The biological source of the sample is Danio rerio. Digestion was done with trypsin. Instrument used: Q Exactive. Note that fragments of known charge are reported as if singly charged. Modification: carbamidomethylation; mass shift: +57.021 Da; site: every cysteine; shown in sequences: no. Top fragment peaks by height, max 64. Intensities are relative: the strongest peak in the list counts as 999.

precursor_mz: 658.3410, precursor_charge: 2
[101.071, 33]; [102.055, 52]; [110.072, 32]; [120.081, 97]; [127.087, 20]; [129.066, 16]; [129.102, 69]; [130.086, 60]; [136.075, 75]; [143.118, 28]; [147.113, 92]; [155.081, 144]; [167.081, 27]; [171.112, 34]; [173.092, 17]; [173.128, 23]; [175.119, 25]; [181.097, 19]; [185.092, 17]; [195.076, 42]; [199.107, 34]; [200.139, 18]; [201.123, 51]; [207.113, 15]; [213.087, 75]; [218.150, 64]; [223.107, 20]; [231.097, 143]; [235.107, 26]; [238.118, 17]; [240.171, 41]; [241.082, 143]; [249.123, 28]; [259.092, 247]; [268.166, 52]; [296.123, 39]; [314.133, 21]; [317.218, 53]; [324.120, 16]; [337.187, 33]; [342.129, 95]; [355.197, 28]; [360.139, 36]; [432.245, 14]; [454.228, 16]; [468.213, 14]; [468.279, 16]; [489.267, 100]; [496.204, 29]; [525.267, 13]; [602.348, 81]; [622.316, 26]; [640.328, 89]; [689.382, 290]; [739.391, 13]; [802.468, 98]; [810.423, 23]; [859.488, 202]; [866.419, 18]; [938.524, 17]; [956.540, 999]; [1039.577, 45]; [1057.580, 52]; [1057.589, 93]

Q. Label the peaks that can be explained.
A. y1 +K = 147.11; y2 +A = 218.15; y3 +V = 317.22; y4 +D = 432.25; y5 +G = 489.27; y6 +I = 602.35; y7 +S = 689.38; y8 +L = 802.47; y9 +G = 859.49; y10 +P = 956.54; y11 +T = 1057.59; b2 +EE = 259.09; b3 +T = 360.14; y1-18 = 129.10; y1-17 = 130.09; y2-18 = 200.14; y2-17 = 201.12; y10-18 = 938.52; y11-18 = 1039.58; b2-18 = 241.08; b3-18 = 342.13; b5-18 = 496.20; b9-18 = 866.42; a1 = 102.06; a2 = 231.10; int(PG-28) = 127.09; int(GL-28) = 143.12; int(PG) = 155.08; int(GL) = 171.11; int(TP-18) = 181.10; int(TP) = 199.11; int(PGL) = 268.17; int(PGLS) = 355.20; int(PGLSI) = 468.28

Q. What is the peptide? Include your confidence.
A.
1. EETPGLSIGDVAK - 0.99